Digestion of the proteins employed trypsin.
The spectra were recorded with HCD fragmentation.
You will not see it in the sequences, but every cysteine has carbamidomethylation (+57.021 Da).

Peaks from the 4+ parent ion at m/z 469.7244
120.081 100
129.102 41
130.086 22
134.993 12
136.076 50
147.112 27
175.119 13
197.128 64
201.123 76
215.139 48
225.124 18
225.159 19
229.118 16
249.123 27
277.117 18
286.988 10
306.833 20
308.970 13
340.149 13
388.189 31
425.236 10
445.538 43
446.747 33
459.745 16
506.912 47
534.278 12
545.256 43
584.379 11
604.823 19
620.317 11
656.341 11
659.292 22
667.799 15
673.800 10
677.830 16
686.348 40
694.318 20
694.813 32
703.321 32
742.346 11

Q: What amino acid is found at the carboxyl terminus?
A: That is arginine (R).

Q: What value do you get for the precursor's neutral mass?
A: 1874.868 Da, found by subtracting 1.00728 from the m/z and multiplying the difference by 4.

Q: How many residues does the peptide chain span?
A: 15 residues.

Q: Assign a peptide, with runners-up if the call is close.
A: ELDIAGDEDNRRWMR
Probability correct: 99%

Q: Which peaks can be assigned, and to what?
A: 175.12 y1+, 459.75 y6++, 306.83 y6+++, 388.19 y8+++, 667.80 y10++, 445.54 y10+++, 703.32 y11++, 506.91 y12+++, 545.26 y13+++, 659.29 y10-NH3++, 694.32 y11-H2O++, 694.81 y11-NH3++, 225.12 b2-H2O+, 340.15 b3-H2O+, 215.14 a2+

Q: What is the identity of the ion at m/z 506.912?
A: Assignment for m/z 506.912: y12+++, i.e. the last 12 residues (IAGDEDNRRWMR), charge 3+.

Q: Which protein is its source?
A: SH3 domain-binding glutamic acid-rich protein (SH3BGR, P55822), residues 99 to 113.